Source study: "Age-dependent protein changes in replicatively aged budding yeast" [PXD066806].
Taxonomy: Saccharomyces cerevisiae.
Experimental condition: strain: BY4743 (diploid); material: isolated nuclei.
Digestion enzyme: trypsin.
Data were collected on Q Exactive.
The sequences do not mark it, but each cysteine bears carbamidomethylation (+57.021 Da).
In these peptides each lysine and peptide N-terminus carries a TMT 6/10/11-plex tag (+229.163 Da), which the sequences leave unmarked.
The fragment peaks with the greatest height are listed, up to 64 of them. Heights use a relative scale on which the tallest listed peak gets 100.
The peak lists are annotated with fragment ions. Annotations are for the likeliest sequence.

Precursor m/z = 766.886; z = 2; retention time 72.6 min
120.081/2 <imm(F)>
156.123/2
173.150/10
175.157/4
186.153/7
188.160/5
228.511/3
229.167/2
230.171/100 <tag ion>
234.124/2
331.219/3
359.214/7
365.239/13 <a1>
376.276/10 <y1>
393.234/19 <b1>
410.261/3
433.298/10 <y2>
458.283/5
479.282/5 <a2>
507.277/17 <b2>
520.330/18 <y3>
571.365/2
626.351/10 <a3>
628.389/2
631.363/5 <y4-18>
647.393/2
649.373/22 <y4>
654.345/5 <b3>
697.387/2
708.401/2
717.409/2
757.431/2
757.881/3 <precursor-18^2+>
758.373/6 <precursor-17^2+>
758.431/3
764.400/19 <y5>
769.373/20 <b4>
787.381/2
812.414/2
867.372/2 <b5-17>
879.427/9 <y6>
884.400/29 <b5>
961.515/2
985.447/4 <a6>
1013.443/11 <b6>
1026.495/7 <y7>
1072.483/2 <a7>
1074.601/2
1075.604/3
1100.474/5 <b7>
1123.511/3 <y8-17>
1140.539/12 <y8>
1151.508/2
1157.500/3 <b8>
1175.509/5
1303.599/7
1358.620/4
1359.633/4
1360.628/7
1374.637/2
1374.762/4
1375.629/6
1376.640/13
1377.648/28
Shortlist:
* YNFDDESGK (very strong)
Modifications: only the fixed ones; Elemental formula: C62[13C]8H103N13[15N]2O23; Cleavages seen: 8 of 8; Protein match: DNA-directed RNA polymerase I subunit RPA190 (RPA190, P10964); Order taken from the database: none